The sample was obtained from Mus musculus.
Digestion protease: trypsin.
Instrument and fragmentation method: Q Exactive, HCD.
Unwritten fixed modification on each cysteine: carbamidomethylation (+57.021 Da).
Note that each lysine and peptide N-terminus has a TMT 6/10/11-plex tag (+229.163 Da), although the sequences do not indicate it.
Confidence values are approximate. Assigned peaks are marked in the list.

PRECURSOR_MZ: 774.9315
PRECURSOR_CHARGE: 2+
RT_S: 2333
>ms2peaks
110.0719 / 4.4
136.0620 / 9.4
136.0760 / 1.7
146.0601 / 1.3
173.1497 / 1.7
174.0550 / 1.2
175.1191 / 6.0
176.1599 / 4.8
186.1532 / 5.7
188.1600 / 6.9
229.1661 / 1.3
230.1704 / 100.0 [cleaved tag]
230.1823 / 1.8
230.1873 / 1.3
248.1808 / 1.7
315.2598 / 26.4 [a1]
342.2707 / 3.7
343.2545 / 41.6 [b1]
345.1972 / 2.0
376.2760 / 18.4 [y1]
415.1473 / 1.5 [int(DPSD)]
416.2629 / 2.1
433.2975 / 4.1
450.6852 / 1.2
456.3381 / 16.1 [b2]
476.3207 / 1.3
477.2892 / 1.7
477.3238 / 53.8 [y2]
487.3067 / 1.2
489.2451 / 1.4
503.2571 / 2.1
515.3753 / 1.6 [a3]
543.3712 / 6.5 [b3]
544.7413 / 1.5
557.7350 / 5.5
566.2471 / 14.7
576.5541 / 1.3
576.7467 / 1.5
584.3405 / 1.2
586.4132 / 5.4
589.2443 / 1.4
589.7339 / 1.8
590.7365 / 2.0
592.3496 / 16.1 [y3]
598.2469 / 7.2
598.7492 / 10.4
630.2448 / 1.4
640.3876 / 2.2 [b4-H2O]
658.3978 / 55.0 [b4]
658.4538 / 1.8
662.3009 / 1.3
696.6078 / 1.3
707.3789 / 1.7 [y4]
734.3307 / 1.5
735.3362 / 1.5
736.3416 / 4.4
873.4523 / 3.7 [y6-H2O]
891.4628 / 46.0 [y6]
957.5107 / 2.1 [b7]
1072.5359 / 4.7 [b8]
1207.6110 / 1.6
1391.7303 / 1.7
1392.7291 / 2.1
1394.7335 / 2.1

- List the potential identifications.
  ILSDPSDDTK
Confidence in the match: near certain, 99%